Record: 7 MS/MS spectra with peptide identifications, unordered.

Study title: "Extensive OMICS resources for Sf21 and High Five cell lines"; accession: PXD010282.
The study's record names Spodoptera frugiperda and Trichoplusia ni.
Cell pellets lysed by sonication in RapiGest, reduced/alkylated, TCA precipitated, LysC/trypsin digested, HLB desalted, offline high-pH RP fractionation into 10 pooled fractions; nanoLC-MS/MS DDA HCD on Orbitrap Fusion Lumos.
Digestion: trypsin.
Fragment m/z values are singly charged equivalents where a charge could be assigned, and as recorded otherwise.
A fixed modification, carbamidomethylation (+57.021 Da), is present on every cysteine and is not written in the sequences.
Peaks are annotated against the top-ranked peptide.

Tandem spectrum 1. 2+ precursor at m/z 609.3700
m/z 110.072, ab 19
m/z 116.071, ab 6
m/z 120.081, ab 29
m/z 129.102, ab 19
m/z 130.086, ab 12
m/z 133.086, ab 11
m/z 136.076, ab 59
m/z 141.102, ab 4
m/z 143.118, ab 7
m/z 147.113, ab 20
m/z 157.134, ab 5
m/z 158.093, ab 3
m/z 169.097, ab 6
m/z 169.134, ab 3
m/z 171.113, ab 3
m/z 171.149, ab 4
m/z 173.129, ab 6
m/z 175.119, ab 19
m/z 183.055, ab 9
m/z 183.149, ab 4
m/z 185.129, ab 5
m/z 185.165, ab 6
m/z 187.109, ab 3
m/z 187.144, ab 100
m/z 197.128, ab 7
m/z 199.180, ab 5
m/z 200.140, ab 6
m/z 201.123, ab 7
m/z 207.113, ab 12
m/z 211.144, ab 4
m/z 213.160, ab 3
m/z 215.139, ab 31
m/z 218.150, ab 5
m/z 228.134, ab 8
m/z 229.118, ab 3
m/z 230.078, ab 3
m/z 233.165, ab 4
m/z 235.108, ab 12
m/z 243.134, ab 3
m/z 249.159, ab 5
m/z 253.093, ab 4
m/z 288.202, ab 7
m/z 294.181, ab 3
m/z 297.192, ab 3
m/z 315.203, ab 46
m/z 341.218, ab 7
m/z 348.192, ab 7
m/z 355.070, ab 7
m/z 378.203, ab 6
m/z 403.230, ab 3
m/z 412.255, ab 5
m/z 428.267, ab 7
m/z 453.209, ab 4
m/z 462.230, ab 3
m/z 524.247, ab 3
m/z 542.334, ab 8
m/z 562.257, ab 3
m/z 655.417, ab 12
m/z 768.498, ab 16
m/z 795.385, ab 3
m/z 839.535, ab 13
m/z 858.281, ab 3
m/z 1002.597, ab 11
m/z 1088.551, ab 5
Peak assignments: y1 +K = 147.11; y2 +A = 218.15; y3 +P = 315.20; y5 +NL = 542.33; y6 +L = 655.42; y7 +L = 768.50; y8 +A = 839.54; y9 +Y = 1002.60; b2 +TL = 215.14; b3 +Y = 378.20; y1-H2O = 129.10; y1-NH3 = 130.09; y2-H2O = 200.14; y2-NH3 = 201.12; y3-H2O = 297.19; b2-H2O = 197.13; a2 = 187.14; internal PA-CO = 141.10; internal AL-CO = 157.13; internal PA = 169.10; internal LP-CO = 183.15; internal AL = 185.13; internal YA-CO = 207.11; internal LP = 211.14; internal LN = 228.13; internal YA = 235.11; internal LLN = 341.22; internal LYA = 348.19; internal ALLN = 412.26; imm Y = 136.08
Suggested sequence: TLYALLNLPAK as its M+1 isotope
Conf.: 0.99
Runners-up: none close
Cleavages seen: 8 of 10; Order taken from the database: T1-L2, N7-L8

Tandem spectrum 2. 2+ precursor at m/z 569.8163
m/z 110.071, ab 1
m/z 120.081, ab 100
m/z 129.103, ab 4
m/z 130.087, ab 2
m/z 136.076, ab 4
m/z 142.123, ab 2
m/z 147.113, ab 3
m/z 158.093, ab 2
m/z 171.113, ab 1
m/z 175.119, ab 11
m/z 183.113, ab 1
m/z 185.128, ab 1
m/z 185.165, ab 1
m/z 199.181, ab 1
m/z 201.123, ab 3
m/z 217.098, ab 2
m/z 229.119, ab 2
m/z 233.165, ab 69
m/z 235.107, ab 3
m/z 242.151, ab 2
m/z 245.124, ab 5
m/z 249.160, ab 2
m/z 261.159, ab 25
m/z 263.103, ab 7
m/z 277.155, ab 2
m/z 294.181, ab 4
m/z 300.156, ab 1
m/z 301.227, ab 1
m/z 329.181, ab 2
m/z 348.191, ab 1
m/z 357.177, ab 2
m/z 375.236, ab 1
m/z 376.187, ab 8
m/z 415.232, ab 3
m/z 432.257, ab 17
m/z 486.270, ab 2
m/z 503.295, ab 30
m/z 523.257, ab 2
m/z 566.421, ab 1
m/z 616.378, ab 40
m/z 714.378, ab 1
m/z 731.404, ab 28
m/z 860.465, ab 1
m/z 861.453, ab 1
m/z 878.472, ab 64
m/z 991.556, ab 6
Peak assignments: y1 +R = 175.12; y3 +LS = 375.24; y4 +G = 432.26; y5 +A = 503.30; y6 +I = 616.38; y7 +D = 731.40; y8 +F = 878.47; y9 +L = 991.56; b2 +FL = 261.16; b4 +FD = 523.26; y1-NH3 = 158.09; y2-NH3 = 245.12; y4-NH3 = 415.23; y5-NH3 = 486.27; y7-NH3 = 714.38; y8-H2O = 860.47; y8-NH3 = 861.45; a2 = 233.17; internal GL = 171.11; internal LS-H2O = 183.11; internal IA = 185.13; internal LS = 201.12; internal DI = 229.12; internal FD-CO = 235.11; internal IAG = 242.15; internal FD = 263.10; internal DIA = 300.16; internal AGLS = 329.18; internal DIAG = 357.18; internal LFD = 376.19; imm F = 120.08
Suggested sequence: FLFDIAGLSR
Conf.: 0.99
Runners-up: none close
Cleavages seen: 8 of 9; Order taken from the database: L8-S9

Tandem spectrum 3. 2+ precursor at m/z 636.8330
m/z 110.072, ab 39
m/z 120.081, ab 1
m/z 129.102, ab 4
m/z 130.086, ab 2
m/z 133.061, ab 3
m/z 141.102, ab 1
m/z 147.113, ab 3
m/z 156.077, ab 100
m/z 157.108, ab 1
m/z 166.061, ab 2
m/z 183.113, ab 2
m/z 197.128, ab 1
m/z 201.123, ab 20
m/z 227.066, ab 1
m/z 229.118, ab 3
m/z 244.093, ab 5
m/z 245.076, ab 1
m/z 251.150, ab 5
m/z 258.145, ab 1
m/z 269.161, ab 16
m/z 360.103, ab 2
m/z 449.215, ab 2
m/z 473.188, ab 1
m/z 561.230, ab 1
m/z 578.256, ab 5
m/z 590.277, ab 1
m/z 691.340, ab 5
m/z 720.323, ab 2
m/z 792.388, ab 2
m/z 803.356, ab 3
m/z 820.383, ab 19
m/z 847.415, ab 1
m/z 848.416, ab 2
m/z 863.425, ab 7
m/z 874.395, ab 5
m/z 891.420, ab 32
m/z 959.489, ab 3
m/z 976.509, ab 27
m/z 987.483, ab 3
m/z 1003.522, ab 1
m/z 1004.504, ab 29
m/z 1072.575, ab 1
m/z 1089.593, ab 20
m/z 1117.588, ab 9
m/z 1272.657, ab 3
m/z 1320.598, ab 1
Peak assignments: y1 +H = 156.08; y2 +I = 269.16; b3 +RYE = 449.22; b4 +E = 578.26; b5 +L = 691.34; b6 +E = 820.38; b7 +A = 891.42; b8 +I = 1004.50; b9 +I = 1117.59; y2-H2O = 251.15; b4-NH3 = 561.23; b6-NH3 = 803.36; b7-NH3 = 874.40; b8-NH3 = 987.48; a6 = 792.39; a7 = 863.43; a8 = 976.51; a9 = 1089.59; precursor = 1272.66; imm H = 110.07
Suggested sequence: RYEELEAIIH
Conf.: 0.99
Runners-up: none close
Cleavages seen: 7 of 9; Order taken from the database: R1-E3

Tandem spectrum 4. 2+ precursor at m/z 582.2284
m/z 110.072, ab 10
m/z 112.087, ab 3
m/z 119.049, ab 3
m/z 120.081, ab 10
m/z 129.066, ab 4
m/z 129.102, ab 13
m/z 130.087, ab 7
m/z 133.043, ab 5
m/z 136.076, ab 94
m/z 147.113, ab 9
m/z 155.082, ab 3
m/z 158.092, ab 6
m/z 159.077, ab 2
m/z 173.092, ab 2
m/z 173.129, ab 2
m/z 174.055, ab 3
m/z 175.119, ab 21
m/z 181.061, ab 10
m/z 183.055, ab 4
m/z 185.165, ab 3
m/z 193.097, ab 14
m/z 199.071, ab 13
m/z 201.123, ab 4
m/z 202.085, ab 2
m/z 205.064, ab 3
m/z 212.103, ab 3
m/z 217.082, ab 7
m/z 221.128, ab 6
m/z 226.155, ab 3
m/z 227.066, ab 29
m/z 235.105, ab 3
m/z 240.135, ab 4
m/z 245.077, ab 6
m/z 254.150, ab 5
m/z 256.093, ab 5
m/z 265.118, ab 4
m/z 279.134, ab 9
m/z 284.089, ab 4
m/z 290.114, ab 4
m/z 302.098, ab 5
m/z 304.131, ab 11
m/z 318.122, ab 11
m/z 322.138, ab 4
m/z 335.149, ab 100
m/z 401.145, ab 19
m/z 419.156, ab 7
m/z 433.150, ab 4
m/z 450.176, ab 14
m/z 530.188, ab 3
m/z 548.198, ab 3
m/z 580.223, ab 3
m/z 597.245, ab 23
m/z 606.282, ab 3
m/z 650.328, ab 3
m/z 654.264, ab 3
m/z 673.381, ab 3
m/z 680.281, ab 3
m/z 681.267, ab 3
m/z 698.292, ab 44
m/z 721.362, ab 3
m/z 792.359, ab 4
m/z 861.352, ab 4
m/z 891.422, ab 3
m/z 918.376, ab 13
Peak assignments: y1 +R = 175.12; y2 +C = 335.15; y3 +D = 450.18; y4 +F = 597.25; y5 +T = 698.29; y6 +Y = 861.35; y7 +G = 918.38; b2 +ED = 245.08; b3 +G = 302.10; y1-NH3 = 158.09; y2-NH3 = 318.12; y3-NH3 = 433.15; y4-NH3 = 580.22; y5-H2O = 680.28; y5-NH3 = 681.27; b2-H2O = 227.07; b3-H2O = 284.09; b5-H2O = 548.20; a2 = 217.08; internal YT = 265.12; internal GYT-H2O = 304.13; internal GYT = 322.14; imm R-NH3 = 112.09; imm F = 120.08; imm C(cam) = 133.04; imm Y = 136.08
Suggested sequence: EDGYTFDCR as its M+1 isotope
Conf.: 0.99
Runners-up: none close
Cleavages seen: 7 of 8; Order taken from the database: E1-D2

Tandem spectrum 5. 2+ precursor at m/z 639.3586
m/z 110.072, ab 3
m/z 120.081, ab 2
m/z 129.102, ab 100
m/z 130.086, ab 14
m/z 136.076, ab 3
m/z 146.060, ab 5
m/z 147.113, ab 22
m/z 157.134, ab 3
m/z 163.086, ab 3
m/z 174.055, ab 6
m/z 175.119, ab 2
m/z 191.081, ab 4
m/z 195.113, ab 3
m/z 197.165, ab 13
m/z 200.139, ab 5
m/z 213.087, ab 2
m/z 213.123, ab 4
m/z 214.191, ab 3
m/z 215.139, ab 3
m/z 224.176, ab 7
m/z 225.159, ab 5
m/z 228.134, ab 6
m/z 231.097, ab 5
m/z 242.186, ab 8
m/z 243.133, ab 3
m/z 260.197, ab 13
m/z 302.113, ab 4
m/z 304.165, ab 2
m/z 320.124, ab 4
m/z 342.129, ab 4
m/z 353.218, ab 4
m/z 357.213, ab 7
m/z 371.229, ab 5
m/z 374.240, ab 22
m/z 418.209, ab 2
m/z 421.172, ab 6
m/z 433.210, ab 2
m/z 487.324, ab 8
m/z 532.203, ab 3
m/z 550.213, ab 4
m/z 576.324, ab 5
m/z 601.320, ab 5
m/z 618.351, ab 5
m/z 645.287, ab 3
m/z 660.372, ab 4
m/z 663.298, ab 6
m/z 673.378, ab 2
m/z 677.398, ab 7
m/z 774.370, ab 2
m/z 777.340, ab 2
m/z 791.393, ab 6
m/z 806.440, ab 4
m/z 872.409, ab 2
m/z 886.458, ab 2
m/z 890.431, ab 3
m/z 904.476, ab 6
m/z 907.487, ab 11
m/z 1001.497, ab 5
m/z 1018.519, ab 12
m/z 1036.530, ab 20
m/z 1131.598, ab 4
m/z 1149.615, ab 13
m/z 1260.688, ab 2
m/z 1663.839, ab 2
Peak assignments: y1 +K = 147.11; y2 +L = 260.20; y3 +N = 374.24; y4 +I = 487.32; y5 +W(kyn) = 677.40; y6 +E = 806.44; y7 +T = 907.49; y8 +E = 1036.53; y9 +L = 1149.62; b2 +KL = 242.19; b3 +E = 371.23; b5 +TE = 601.32; b6 +W(kyn) = 791.39; b7 +I = 904.48; b8 +N = 1018.52; b9 +L = 1131.60; y1-H2O = 129.10; y1-NH3 = 130.09; y3-NH3 = 357.21; y5-NH3 = 660.37; b2-H2O = 224.18; b2-NH3 = 225.16; b3-H2O = 353.22; b6-NH3 = 774.37; b8-NH3 = 1001.50; a2 = 214.19; internal IN-CO = 200.14; internal ET-H2O = 213.09; internal LE-CO = 215.14; internal IN = 228.13; internal ET = 231.10; internal LE = 243.13; internal EW(kyn)-H2O = 302.11; internal W(kyn)I = 304.17; internal EW(kyn) = 320.12; internal W(kyn)IN = 418.21; internal TEW(kyn) = 421.17; internal EW(kyn)I = 433.21; internal ETEW(kyn) = 550.21
Suggested sequence: KLETEW(kyn)INLK
Conf.: 0.90
Runners-up: none close
Cleavages seen: 9 of 9; Order taken from the database: none

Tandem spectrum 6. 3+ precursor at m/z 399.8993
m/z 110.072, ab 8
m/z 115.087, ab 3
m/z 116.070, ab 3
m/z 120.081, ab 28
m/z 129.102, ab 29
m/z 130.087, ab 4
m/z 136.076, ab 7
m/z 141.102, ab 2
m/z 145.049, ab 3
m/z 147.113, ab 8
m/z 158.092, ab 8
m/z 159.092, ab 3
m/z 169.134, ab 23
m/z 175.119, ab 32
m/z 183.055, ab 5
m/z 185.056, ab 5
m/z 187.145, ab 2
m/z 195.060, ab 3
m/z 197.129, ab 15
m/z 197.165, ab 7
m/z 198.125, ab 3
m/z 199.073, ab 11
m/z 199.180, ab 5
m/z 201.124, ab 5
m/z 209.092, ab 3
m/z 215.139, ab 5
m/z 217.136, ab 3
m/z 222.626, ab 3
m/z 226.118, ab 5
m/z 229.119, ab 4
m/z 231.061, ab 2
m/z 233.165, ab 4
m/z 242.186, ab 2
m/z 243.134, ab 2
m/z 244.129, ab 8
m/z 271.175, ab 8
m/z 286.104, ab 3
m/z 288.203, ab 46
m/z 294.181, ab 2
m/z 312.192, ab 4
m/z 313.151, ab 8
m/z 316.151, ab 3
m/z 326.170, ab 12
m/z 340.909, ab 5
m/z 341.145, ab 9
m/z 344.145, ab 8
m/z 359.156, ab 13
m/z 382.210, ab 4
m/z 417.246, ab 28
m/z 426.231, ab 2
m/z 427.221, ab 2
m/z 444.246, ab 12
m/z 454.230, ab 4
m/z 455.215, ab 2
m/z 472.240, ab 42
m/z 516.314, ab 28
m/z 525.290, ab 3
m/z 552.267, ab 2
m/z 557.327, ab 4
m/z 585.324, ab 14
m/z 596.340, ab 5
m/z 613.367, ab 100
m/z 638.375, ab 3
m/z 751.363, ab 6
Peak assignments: y1 +R = 175.12; y2 +I = 288.20; y3 +E = 417.25; y4 +V = 516.31; y5 +P = 613.37; b2 +KN(deam) = 244.13; b3 +D = 359.16; b4 +I = 472.24; b5 +L = 585.32; y1-NH3 = 158.09; y2-NH3 = 271.18; y5-NH3 = 596.34; b2-H2O = 226.12; b3-H2O = 341.15; b4-H2O = 454.23; b4-NH3 = 455.22; a4 = 444.25; a5 = 557.33; internal PV-CO = 169.13; internal PV = 197.13; internal DI-CO = 201.12; internal EI-CO = 215.14; internal DI = 229.12; internal N(deam)D = 231.06; internal EI = 243.13; internal PVE = 326.17; internal N(deam)DI = 344.15
Suggested sequence: KN(deam)DILPVEIR
Conf.: 0.99
Runners-up: none close
Cleavages seen: 8 of 9; Order taken from the database: K1-N2

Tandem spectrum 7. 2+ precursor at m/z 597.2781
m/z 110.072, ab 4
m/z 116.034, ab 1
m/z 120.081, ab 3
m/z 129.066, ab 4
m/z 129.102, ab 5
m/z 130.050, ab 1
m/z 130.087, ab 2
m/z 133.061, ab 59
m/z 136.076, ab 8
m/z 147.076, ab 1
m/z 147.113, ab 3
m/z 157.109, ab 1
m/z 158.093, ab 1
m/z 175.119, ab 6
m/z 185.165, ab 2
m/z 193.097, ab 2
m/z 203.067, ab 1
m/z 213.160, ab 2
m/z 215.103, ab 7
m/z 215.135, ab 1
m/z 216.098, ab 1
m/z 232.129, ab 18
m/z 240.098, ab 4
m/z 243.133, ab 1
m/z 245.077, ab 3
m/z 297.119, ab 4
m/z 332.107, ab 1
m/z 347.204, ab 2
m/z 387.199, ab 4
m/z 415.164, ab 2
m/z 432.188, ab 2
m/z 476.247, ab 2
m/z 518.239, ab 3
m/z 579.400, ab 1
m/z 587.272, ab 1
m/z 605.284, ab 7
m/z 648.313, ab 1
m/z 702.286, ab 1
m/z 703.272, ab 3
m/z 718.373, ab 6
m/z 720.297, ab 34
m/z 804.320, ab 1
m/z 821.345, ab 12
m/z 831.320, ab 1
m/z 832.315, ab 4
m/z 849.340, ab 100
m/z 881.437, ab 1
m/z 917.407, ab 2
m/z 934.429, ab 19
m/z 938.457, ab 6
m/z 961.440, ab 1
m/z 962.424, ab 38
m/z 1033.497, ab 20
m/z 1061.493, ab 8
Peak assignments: y1 +N = 133.06; y2 +V = 232.13; b3 +RTE = 387.20; b4 +M = 518.24; b6 +SD = 720.30; b7 +E = 849.34; b8 +I = 962.42; b9 +V = 1061.49; y1-NH3 = 116.03; y2-NH3 = 215.10; b6-H2O = 702.29; b6-NH3 = 703.27; b7-NH3 = 832.32; a7 = 821.35; a8 = 934.43; a9 = 1033.50; internal IV-CO = 185.17; internal SD = 203.07; internal IV = 213.16; internal EI = 243.13; internal DE = 245.08; internal SDE = 332.11
Suggested sequence: RTEMSDEIVN
Conf.: 0.99
Runners-up: none close
Cleavages seen: 6 of 9; Order taken from the database: R1-E3, S5-D6